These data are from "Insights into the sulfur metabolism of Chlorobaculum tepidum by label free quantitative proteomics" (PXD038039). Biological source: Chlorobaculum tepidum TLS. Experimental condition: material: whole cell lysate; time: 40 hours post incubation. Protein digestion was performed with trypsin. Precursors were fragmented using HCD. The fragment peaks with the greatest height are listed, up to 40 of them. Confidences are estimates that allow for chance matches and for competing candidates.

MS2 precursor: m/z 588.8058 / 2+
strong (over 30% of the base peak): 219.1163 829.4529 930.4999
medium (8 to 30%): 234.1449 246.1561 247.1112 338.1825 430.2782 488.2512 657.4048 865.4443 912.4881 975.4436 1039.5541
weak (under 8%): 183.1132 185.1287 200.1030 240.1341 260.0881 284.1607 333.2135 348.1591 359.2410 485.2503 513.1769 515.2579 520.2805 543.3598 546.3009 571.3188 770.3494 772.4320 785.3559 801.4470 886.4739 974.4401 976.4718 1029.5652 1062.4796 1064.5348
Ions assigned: 183.1132 is b2-CH4SO, 185.1287 is internal-LA, 219.1163 is a2, 246.1561 is y2, 247.1112 is b2, 284.1607 is b3-CH4SO, 348.1591 is b3, 359.2410 is y3, 430.2782 is y4, 543.3598 is y5, 657.4048 is y6, 772.4320 is y7, 829.4529 is y8, 912.4881 is y9-H2O, 930.4999 is y9, 1029.5652 is y10
ID: M[Oxidation]VTGDNLAIAR
Est. probability: 0.99
Modifications: oxidation on M1 | Molecular formula: C48H85N15O17S | Theoretical neutral mass: 1175.5969 Da | Precursor error: +0.2 ppm | Cleavages seen: 9 of 10 | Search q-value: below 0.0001 | Protein: Proton transporting ATPase, E1-E2 family (CT1683, Q8KBU9)